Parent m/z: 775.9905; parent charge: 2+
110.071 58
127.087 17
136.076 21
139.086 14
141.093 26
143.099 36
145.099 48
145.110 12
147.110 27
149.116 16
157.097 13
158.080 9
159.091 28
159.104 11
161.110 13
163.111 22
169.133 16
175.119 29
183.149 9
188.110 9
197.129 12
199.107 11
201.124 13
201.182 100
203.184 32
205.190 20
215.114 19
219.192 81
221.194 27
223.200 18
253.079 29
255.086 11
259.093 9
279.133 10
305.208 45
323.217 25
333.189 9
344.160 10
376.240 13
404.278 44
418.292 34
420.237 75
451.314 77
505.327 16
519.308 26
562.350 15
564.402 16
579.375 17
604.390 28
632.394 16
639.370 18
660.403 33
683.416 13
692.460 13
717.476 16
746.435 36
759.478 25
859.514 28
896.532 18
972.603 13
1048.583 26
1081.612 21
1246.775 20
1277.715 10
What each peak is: 420.237 [b1], 451.314 [y1], 519.308 [b2], 562.350 [y2-NH3], 579.375 [y2], 604.390 [a3], 632.394 [b3], 692.460 [y3], 746.435 [b4], 859.514 [b5], 972.603 [b6]
Ranked matches:
  [iTRAQ8plex]-DVLNLIQK[iTRAQ8plex]: almost certain
Molecular formula: C56[13C]14H123N17[15N]2O19
Mass error: +0.7 ppm
Cleavages seen: 7 of 7
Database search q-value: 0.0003
Neutral mass: 1549.966 Da
Another precursor seems to contribute: [iTRAQ8plex]-VTVLESDPVGQHVTLISAR, 3+, precursor 775.78. Ions: 175.119 [y1], 333.189 [y3], 505.327 [b2], 660.403 [y6], 717.476 [b4], 896.532 [y8], 1048.583 [b7], 1081.612 [y10]

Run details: The sample is from Penaeus vannamei. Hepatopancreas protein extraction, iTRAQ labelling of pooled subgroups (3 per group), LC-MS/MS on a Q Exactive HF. Sample details: material: hepatopancreas; treatment: white spot syndrome virus infection; time: 12 h post infection. For digestion, trypsin was used. Instrument for these spectra: Q Exactive HF.